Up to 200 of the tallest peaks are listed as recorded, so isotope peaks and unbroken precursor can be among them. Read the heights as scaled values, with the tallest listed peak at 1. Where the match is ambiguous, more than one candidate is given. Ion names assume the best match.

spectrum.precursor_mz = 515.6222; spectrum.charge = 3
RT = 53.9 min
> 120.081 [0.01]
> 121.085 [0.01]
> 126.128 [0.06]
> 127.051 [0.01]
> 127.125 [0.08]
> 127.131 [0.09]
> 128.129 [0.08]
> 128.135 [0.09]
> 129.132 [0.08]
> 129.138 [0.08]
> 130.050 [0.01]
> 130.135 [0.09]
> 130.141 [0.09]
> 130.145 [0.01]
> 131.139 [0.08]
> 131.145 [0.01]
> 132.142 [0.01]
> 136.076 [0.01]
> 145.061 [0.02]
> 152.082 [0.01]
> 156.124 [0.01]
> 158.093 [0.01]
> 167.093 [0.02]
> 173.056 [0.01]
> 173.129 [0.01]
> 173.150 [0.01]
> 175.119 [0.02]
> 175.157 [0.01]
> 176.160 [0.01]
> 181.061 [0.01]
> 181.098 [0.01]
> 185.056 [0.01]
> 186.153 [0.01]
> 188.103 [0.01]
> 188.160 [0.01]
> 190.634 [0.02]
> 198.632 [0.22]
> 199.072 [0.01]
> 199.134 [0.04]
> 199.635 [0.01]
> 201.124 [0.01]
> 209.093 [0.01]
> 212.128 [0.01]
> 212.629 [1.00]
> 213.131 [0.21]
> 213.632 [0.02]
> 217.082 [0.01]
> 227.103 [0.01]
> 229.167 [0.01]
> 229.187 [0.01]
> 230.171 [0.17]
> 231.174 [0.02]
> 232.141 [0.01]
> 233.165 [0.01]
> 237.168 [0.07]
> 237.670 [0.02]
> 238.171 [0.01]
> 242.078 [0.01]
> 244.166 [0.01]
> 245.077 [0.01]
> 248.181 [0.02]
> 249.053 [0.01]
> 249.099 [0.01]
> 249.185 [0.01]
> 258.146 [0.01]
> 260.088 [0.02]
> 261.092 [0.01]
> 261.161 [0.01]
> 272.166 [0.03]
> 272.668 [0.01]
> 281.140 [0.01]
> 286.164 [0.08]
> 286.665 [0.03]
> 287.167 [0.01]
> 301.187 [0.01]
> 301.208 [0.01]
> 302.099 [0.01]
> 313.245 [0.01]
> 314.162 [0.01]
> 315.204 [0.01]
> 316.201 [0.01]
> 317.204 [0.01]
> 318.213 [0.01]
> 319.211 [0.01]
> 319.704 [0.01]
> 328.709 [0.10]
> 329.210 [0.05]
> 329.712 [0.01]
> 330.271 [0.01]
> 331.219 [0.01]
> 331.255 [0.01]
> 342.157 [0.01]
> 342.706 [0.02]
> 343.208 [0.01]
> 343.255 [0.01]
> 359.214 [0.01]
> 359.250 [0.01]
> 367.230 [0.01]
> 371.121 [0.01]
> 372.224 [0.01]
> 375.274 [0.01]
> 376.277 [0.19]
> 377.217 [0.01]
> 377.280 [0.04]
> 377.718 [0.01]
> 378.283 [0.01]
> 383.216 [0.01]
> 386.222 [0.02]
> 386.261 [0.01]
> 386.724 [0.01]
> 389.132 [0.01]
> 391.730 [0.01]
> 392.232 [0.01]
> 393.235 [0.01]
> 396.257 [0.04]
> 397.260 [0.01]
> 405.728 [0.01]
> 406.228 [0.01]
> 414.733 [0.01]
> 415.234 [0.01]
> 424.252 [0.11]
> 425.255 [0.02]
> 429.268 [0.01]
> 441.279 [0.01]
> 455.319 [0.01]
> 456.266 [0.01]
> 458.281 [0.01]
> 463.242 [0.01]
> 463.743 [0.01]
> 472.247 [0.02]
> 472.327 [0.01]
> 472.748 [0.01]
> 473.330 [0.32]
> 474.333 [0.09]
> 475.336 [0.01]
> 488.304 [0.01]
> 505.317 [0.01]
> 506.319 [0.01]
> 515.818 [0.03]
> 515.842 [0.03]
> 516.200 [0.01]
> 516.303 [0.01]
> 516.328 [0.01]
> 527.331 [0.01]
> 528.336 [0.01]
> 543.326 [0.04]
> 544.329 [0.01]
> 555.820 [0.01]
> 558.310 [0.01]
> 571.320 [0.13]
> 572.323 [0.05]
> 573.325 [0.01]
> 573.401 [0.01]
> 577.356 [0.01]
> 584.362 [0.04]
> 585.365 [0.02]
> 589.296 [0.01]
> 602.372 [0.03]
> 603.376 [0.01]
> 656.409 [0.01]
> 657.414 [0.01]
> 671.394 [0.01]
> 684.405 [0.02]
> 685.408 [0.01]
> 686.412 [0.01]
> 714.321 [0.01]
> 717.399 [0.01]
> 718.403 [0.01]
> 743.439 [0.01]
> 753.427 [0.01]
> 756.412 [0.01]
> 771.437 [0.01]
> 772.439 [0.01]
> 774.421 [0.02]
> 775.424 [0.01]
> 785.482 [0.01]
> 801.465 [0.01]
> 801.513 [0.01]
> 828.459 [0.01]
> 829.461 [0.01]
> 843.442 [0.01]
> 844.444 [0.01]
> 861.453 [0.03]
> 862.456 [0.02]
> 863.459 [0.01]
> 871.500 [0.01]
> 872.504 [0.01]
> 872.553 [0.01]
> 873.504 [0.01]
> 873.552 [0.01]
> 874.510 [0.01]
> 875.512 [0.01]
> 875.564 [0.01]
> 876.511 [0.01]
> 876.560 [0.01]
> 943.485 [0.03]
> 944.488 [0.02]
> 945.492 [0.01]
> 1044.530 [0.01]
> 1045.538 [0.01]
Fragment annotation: {"376.277": "y1 +K[TMT6plex]", "473.330": "y2 +P", "237.168": "y2²⁺", "602.372": "y3 +E", "717.399": "y4 +D", "774.421": "y5 +G", "861.453": "y6 +S", "424.252": "b1 +[TMT6plex]-H[Carbamidomethyl]", "212.629": "b1²⁺", "571.320": "b2 +F", "286.164": "b2²⁺", "684.405": "b3 +I", "342.706": "b3²⁺", "771.437": "b4 +S", "386.222": "b4²⁺", "828.459": "b5 +G", "414.733": "b5²⁺", "943.485": "b6 +D", "472.247": "b6²⁺", "359.250": "y1-NH3", "455.319": "y2-H2O", "584.362": "y3-H2O", "756.412": "y5-H2O", "843.442": "y6-H2O", "753.427": "b4-H2O", "377.217": "b4-H2O²⁺", "405.728": "b5-H2O²⁺", "463.242": "b6-H2O²⁺", "396.257": "a1", "543.326": "a2", "656.409": "a3", "743.439": "a4", "127.051": "internal SG-H2O", "145.061": "internal SG", "173.056": "internal GD", "173.129": "internal IS-CO", "201.124": "internal IS", "209.093": "internal EP-H2O", "217.082": "internal DE-CO", "227.103": "internal EP", "233.165": "internal FI-CO", "242.078": "internal SGD-H2O", "245.077": "internal DE", "258.146": "internal ISG", "260.088": "internal SGD", "261.161": "internal FI", "302.099": "internal GDE", "389.132": "internal SGDE", "120.081": "immonium F", "230.171": "tag ion", "126.128": "tag reporter", "127.125": "tag reporter", "127.131": "tag reporter", "128.129": "tag reporter", "128.135": "tag reporter", "129.132": "tag reporter", "129.138": "tag reporter", "130.135": "tag reporter", "130.141": "tag reporter", "130.145": "tag reporter", "131.139": "tag reporter", "131.145": "tag reporter", "121.085": "immonium F+i", "132.142": "tag reporter+i", "213.131": "b1²⁺+i", "213.632": "b1²⁺+2i", "231.174": "tag ion+i", "237.670": "y2²⁺+i", "238.171": "y2²⁺+2i", "261.092": "internal SGD+i", "286.665": "b2²⁺+i", "287.167": "b2²⁺+2i", "343.208": "b3²⁺+i", "377.280": "y1+i", "377.718": "b4-H2O²⁺+i", "378.283": "y1+2i", "386.724": "b4²⁺+i", "397.260": "a1+i", "406.228": "b5-H2O²⁺+i", "415.234": "b5²⁺+i", "425.255": "b1+i", "463.743": "b6-H2O²⁺+i", "472.748": "b6²⁺+i", "474.333": "y2+i", "475.336": "y2+2i", "544.329": "a2+i", "572.323": "b2+i", "573.325": "b2+2i", "585.365": "y3-H2O+i", "603.376": "y3+i", "657.414": "a3+i", "685.408": "b3+i", "686.412": "b3+2i", "718.403": "y4+i", "772.439": "b4+i", "775.424": "y5+i", "829.461": "b5+i", "844.444": "y6-H2O+i", "862.456": "y6+i", "863.459": "y6+2i", "944.488": "b6+i", "945.492": "b6+2i"}
Sequence: [TMT6plex]-H[Carbamidomethyl]FISGDEPK[TMT6plex]
Est. probability: 0.90
Mods: a TMT 6/10/11-plex tag on the N-terminus, carbamidomethylation on H1 and a TMT 6/10/11-plex tag on K9
Elemental formula: C64[13C]8H111N15[15N]2O20
Backbone bonds with an ion: 8 of 8
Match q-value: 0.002
Protein's organism: Mus musculus
Observed mass: 1543.845 Da
Order not shown by the fragments: none

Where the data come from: The sample originates from Mus musculus. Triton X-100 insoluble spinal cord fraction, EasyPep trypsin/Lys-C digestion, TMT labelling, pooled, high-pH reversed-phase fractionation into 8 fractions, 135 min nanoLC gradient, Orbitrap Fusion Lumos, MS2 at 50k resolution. Protein digestion was performed with trypsin. Recorded on Orbitrap Fusion Lumos.